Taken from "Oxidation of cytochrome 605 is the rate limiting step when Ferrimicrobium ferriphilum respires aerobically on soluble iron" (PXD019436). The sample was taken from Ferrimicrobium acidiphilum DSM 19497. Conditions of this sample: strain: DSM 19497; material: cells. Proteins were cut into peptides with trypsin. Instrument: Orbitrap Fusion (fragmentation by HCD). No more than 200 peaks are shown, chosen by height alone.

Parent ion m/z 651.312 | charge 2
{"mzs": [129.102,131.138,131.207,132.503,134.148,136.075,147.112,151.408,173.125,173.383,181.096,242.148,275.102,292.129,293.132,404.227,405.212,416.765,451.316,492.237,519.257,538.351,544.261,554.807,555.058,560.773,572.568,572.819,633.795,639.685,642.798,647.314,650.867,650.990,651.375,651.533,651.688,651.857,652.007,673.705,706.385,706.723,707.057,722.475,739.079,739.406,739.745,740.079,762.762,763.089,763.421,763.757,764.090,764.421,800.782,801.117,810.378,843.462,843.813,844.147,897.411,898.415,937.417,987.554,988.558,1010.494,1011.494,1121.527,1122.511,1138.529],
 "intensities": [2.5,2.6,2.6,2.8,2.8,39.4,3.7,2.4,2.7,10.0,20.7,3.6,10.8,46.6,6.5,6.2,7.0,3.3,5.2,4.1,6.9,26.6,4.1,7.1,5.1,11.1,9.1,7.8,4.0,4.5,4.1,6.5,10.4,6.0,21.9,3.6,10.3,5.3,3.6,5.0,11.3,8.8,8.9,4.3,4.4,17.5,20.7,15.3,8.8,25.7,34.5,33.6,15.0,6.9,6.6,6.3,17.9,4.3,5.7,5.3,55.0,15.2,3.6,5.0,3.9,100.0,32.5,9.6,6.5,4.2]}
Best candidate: YQLSYQDWAK
Confidence in the match: 0.99
Not ruled out: n/a
Modifications: none | Explained intensity: 46% | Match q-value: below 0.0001 | Neutral mass: 1300.609 Da | Residues whose order the peaks leave open: Y1-Q2, W8-A9
Assignments:
y1	147.112
y3	404.227
y4	519.257
y5	647.314
y6	810.378
y7	897.411
y8	1010.494
b2	292.129
b3	405.212
y1-H2O	129.102
y9-NH3	1121.527
y9-H2O++	560.773
b2-NH3	275.102
parent-NH3++	642.798
int QL	242.148
Imm-Y	136.075
b2 13C	293.132
y7 13C	898.415
y8 13C	1011.494